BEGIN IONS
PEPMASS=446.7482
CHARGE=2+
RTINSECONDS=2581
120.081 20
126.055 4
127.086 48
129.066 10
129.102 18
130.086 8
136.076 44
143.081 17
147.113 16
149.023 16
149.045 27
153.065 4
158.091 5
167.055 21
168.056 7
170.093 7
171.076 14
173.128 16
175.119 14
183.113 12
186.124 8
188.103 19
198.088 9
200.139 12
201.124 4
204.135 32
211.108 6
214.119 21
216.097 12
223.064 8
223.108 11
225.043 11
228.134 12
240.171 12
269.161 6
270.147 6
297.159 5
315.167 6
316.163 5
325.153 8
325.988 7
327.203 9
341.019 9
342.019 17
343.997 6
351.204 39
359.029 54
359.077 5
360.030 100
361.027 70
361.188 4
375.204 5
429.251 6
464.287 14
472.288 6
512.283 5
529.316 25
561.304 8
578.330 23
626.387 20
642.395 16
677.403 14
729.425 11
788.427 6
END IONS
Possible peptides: {"NTVNLFGK": "very high"}
Chemical formula: C40H65N11O12
Calculated mass: 891.4814 Da
Bond coverage: 6 of 7
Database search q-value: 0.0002
Species: Homo sapiens
Neutral mass: 891.482 Da
Residues the ladder does not order: N1-T2
Ions assigned: y3 351.204; y2 204.135; y5 578.330; imm F 120.081; a2 188.103; y1-H2O 129.102; y1 147.113; y6 677.403; y4 464.287; b2 216.097; b2-H2O 198.088; internal-VNL 327.203; y5-NH3 561.304; y1-NH3 130.086; y2-H2O 186.124; b3 315.167; b3-H2O 297.159; internal-NLF 375.204

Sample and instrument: The sample was obtained from Homo sapiens. Digestion of the proteins employed trypsin. Recorded with HCD fragmentation (instrument: Orbitrap Fusion Lumos).